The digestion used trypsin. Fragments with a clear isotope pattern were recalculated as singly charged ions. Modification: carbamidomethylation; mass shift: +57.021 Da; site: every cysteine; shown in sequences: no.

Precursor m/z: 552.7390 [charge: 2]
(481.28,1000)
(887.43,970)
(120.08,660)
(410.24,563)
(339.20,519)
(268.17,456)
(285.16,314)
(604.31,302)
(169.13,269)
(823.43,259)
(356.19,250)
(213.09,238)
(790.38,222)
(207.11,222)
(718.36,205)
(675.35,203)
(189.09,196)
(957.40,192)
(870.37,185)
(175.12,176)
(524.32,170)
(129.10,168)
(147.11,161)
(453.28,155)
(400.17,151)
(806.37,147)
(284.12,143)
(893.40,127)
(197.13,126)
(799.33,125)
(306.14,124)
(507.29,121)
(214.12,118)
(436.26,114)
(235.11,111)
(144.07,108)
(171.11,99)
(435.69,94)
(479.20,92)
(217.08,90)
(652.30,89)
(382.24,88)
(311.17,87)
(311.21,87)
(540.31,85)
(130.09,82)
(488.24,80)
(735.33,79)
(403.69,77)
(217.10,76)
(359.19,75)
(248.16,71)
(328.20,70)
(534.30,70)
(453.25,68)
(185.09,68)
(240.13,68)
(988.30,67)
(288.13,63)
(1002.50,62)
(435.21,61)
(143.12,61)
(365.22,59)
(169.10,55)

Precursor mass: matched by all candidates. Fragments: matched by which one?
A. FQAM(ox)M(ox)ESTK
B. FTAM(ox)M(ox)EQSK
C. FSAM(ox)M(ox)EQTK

FSAM(ox)M(ox)EQTK, listed as C. Matching b and y ions: 5 for A, 3 for B and 11 for C.

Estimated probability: 0.99
Peak annotations: 147.11 (y(1)), 248.16 (y(2)), 652.30 (y(5)), 799.33 (y(6)), 400.17 (y(6)^2), 870.37 (y(7)), 435.69 (y(7)^2), 957.40 (y(8)), 479.20 (y(8)^2), 235.11 (b(2)), 306.14 (b(3)), 129.10 (y(1)-H2O), 130.09 (y(1)-NH3), 735.33 (y(6)-CH4SO), 806.37 (y(7)-CH4SO), 403.69 (y(7)-CH4SO^2), 893.40 (y(8)-CH4SO), 217.10 (b(2)-H2O), 288.13 (b(3)-H2O), 207.11 (a(2)), 120.08 (imm(F))